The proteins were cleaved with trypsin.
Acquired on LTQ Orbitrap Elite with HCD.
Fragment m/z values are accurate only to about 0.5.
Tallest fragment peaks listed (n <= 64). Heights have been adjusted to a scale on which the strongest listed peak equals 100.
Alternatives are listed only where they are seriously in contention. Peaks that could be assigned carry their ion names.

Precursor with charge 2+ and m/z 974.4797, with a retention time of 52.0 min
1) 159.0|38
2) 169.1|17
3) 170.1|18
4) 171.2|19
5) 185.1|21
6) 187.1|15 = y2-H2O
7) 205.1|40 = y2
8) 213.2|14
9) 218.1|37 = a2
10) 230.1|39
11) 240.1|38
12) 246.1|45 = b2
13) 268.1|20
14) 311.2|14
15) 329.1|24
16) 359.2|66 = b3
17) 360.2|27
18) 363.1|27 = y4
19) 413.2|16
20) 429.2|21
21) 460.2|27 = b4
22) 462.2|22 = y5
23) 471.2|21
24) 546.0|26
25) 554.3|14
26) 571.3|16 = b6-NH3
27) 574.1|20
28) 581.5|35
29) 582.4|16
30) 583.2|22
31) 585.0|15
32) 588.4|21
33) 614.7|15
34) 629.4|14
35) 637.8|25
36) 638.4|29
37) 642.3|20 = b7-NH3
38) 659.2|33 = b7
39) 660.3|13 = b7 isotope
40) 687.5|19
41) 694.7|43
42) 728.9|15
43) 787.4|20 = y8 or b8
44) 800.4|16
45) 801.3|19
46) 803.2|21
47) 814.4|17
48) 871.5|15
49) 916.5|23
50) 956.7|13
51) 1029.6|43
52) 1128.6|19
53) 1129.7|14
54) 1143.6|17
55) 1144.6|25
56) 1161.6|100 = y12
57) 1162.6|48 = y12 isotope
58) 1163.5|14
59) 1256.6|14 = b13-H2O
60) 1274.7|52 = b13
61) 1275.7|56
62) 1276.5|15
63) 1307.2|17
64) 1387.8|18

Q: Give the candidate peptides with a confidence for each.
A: NMITGAAQMDGAILVVSAAD
Chance of being right: 99%